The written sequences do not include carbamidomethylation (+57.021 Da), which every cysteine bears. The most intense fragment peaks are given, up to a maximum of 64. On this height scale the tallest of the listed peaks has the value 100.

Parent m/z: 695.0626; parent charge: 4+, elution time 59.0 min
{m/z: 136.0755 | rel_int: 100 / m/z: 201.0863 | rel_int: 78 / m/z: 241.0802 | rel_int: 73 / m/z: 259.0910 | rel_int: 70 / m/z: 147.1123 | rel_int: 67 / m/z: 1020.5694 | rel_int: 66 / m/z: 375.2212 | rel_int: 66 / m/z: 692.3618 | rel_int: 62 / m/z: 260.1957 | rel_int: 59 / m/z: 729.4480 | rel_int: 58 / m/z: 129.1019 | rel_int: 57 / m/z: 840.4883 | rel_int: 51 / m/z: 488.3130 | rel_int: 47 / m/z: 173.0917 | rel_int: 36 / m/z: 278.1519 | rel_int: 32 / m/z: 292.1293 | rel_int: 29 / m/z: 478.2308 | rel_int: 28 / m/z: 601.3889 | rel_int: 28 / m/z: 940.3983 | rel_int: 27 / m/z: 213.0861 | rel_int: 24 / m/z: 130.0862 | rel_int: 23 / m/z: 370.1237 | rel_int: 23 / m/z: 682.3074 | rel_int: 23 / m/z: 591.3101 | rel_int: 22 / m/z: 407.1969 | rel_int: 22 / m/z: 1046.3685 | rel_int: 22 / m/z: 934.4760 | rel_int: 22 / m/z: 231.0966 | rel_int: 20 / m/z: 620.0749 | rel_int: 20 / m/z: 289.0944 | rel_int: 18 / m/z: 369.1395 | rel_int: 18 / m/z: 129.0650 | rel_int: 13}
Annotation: y1+ +K 147.1123 | y2+ +M 278.1519 | y3+ +E 407.1969 | y4+ +A 478.2308 | y5+ +L 591.3101 | y6+ +T 692.3618 | y1-H2O+ 129.1019 | y1-NH3+ 130.0862 | b6-NH3+ 682.3074
Best hit: QPSKEEEEEEEEEQLNQTLAEMK, probability 0.90
Mods: none; Intensity explained: 26%; Backbone bonds with an ion: 6 of 22; Protein match: pre-rRNA 2'-O-ribose RNA methyltransferase FTSJ3 (FTSJ3, Q8IY81); Protein positions: 354-376; Observed mass: 2776.221 Da; Order not fixed by the main ion series: Q1-Q17

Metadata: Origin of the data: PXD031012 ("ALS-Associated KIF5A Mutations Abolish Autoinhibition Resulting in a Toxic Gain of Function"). The sample comes from Homo sapiens. Conditions of this sample: strain: SK-N-AS; material: cell lysate; genotype: V5-KIF5A wild type; treatment: anti-V5 immunoprecipitation; time: 24 h after transfection; extract: V5 immunoprecipitate eluate; method: nanoLC C18, positive mode, DDA, Q Exactive. The sample was digested using trypsin.